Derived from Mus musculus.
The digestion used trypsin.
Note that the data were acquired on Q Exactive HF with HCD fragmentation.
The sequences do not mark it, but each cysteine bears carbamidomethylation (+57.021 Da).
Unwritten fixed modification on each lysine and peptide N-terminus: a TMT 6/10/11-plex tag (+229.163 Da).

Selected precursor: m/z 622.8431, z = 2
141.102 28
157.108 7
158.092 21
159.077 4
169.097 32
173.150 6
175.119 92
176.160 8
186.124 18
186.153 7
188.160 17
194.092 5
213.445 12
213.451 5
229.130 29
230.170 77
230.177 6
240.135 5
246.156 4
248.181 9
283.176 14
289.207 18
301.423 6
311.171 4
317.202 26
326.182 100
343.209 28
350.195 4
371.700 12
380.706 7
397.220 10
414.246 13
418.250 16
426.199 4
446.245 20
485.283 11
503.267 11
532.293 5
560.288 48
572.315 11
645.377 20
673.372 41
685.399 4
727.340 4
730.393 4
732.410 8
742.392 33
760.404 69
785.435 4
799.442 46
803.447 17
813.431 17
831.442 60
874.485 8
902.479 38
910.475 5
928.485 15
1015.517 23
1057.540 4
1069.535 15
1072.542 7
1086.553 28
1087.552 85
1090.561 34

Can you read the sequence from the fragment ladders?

From precursor m/z 622.8431 and charge 2+, the neutral mass comes to 1243.672 Da.

y ladder (C-terminus first), start = water + proton (19.018):
y1 175.119: +156.101 = R
y2 246.156: +71.037 = A
y3 343.209: +97.053 = P
y4 414.246: +71.037 = A
y5 485.283: +71.037 = A
y6 572.315: +87.032 = S
y7 685.399: +113.084 = L/I
y(n) 799.442: +114.043 = a gap consistent with N, or G + G
y(n) 928.485: +129.043 = E
Beyond the last y ion, up to the whole peptide (MH+): 316.19 = S with the terminal +229.16

We read the b series from the N-terminus, starting from a proton (1.007):
b1 317.202: +316.195 = S with the terminal +229.16
b2 446.245: +129.043 = E
b3 503.267: +57.022 = G
b4 560.288: +57.021 = G
b5 673.372: +113.084 = L/I
b6 760.404: +87.032 = S
b7 831.442: +71.038 = A
b8 902.479: +71.037 = A
Remaining mass between the last b ion and MH+ - H2O: 324.19 = an unassigned stretch

The peptide in the match is SEGGLSAAPAR, at 1243.672 Da by calculation. These steps cannot tell L from I.

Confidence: confident
What each peak is: y1 175.119; y2 246.156; y3 343.209; y4 414.246; y5 485.283; y6 572.315; y7 685.399; y9 799.442; y10 928.485; b1 317.202; b2 446.245; b3 503.267; b4 560.288; b5 673.372; b6 760.404; b7 831.442; b8 902.479; y1-H2O 157.108; y1-NH3 158.092; y2-NH3 229.130; y3-NH3 326.182; y4-NH3 397.220; y10-H2O 910.475; b6-H2O 742.392; b7-H2O 813.431; a1 289.207; a2 418.250; a4 532.293; a5 645.377; a6 732.410; a7 803.447; a8 874.485; internal-AP-CO 141.102; internal-SA 159.077; internal-AP 169.097; internal-AAP 240.135; internal-AAPA 311.171; tag ion 230.170